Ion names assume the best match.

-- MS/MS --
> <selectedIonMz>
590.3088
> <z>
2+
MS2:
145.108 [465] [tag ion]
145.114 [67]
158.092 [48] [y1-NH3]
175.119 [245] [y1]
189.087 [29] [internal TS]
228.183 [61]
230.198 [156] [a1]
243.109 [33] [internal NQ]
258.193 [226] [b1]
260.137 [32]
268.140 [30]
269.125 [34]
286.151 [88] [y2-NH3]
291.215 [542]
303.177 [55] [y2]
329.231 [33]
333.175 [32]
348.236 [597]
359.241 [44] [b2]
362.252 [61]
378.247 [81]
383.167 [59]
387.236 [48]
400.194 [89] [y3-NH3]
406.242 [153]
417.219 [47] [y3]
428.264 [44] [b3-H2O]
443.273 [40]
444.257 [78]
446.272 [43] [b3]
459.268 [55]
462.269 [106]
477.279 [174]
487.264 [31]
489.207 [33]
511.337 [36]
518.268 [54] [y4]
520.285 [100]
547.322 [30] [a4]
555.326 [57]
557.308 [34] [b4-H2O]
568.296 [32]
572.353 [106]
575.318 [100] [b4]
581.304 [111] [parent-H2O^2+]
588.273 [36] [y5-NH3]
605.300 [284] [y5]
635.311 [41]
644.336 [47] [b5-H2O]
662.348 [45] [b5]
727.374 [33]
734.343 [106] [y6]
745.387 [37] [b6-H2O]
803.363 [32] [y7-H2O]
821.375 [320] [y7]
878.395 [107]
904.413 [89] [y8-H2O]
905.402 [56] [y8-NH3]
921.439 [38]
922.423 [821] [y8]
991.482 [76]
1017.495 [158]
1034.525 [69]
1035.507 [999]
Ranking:
1) [iTRAQ4plex]-LTSESTNQR | 0.99
Modified residues: an iTRAQ 4-plex tag on the N-terminus
Precursor mass error: +1.5 ppm
Intensity explained: 48%
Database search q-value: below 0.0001
Protein match: Transmembrane emp24 domain-containing protein 4 (Tmed4, Q8R1V4)
Species: Mus musculus
Precursor neutral mass: 1178.603 Da

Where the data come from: The sample originates from Mus musculus. Experimental condition: material: sperm; itraq mix: Cmtm4 knockout and wild type. The sample was digested using trypsin. Acquisition instrument: Q Exactive.